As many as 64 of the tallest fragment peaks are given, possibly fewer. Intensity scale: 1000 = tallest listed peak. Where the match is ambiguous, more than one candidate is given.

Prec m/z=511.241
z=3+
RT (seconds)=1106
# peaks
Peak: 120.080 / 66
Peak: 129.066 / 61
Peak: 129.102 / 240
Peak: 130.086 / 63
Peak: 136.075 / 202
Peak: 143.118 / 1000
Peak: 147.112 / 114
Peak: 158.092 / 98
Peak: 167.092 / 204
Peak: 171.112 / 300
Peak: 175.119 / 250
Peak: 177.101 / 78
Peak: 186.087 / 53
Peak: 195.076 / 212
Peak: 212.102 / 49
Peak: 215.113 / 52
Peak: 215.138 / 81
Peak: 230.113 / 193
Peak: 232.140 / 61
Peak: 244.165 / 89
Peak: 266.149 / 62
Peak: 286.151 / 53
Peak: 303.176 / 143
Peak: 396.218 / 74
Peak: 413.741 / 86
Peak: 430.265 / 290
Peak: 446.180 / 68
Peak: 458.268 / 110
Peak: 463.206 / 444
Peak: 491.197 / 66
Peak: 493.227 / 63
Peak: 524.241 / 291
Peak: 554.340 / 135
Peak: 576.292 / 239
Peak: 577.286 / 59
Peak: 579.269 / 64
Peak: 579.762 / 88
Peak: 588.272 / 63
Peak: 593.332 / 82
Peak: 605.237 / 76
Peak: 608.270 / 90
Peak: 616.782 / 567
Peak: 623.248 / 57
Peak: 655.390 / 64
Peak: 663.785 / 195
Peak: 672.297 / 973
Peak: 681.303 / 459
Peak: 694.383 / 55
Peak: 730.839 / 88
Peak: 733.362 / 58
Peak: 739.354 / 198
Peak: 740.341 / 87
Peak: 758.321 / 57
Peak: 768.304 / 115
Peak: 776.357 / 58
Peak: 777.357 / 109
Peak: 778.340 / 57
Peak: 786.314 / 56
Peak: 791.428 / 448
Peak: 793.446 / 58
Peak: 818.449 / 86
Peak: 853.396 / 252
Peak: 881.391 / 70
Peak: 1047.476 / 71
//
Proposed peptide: AVEGQH(+57.02)NYLC(+57.02)AGR, 90%
Modified residues: carbamidomethylation on H6 and carbamidomethylation on C10 | Elemental formula: C63H98N22O21S | Precursor neutral mass: 1530.701 Da
Interpreted peaks:
- 175.119: y(1)
- 232.140: y(2)
- 303.176: y(3)
- 463.206: y(4)
- 576.292: y(5)
- 739.354: y(6)
- 853.396: y(7)
- 1047.476: y(8)
- 524.241: y(8)(2+)
- 588.272: y(9)(2+)
- 616.782: y(10)(2+)
- 681.303: y(11)(2+)
- 730.839: y(12)(2+)
- 171.112: b(2)
- 158.092: y(1)-NH3
- 215.113: y(2)-NH3
- 286.151: y(3)-NH3
- 446.180: y(4)-NH3
- 579.762: y(9)-NH3(2+)
- 608.270: y(10)-NH3(2+)
- 672.297: y(11)-H2O(2+)
- 143.118: a(2)
- 129.066: int. AG
- 186.087: int. GQ
- 136.075: imm Y

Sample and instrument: Biological source: Homo sapiens. Recorded for this sample: strain: Flp-In 293 T-REx; material: cells; genotype: BirA*-GR3KR SUMOylation-deficient glucocorticoid receptor (K277,293,703R), tetracycline-inducible; treatment: dexamethasone; time: 6 h; extract: Strep-Tactin biotin pull-down. The digestion used trypsin. MS/MS on LTQ Orbitrap Elite, fragmentation by HCD.